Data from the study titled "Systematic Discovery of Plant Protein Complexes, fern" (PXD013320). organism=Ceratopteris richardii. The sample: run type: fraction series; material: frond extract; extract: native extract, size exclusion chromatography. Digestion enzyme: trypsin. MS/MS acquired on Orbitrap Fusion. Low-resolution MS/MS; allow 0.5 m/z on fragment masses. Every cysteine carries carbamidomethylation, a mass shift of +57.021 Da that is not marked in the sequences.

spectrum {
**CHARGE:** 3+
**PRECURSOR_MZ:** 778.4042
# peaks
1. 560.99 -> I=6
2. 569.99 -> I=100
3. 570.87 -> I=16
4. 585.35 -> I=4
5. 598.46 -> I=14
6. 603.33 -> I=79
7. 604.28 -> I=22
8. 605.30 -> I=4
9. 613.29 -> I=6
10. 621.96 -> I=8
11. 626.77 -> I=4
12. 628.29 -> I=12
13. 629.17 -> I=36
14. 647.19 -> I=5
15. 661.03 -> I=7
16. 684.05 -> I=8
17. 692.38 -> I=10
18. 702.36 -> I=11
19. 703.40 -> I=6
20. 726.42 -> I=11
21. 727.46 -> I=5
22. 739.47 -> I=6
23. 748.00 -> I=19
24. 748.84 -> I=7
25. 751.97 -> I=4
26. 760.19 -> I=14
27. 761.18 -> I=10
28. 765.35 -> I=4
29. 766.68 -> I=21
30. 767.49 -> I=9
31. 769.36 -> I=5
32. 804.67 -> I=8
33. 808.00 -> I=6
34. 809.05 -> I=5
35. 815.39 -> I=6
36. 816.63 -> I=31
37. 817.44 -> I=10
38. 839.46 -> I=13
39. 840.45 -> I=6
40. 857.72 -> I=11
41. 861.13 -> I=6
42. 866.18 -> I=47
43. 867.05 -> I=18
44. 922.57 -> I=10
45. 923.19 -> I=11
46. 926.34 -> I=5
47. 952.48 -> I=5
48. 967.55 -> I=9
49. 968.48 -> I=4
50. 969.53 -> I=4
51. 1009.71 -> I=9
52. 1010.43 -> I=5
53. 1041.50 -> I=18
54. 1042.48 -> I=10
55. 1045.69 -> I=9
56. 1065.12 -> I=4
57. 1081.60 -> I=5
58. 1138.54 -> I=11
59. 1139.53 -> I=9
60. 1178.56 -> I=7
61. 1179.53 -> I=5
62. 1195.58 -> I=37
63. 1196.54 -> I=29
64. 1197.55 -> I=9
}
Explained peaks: [(603.33, "y5"), (702.36, "y6"), (815.39, "y7"), (1041.50, "y9"), (1138.54, "y10"), (569.99, "y10^2"), (626.77, "y11^2"), (684.05, "y12^2"), (748.00, "y13^2"), (861.13, "y15^2"), (613.29, "b6"), (726.42, "b7"), (839.46, "b8"), (967.55, "b9"), (1081.60, "b10"), (1195.58, "b11"), (598.46, "b11^2"), (760.19, "b14^2"), (816.63, "b15^2"), (866.18, "b16^2"), (1178.56, "b11-17"), (604.28, "y5+i"), (703.40, "y6+i"), (727.46, "b7+i"), (840.45, "b8+i"), (968.48, "b9+i"), (1042.48, "y9+i"), (1139.53, "y10+i"), (1179.53, "b11-17+i"), (1196.54, "b11+i")]
Peptide: LIGEAELLQNNPPELVPSEDR (99%)
Modifications: none
Monoisotopic mass: 2332.1911 Da
Error: -0.1 ppm
Intensity explained: 64%
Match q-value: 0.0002
Source protein: Acetylornithine deacetylase (KP509_16G001800, A0A8T2SXP1)
Location: 20-40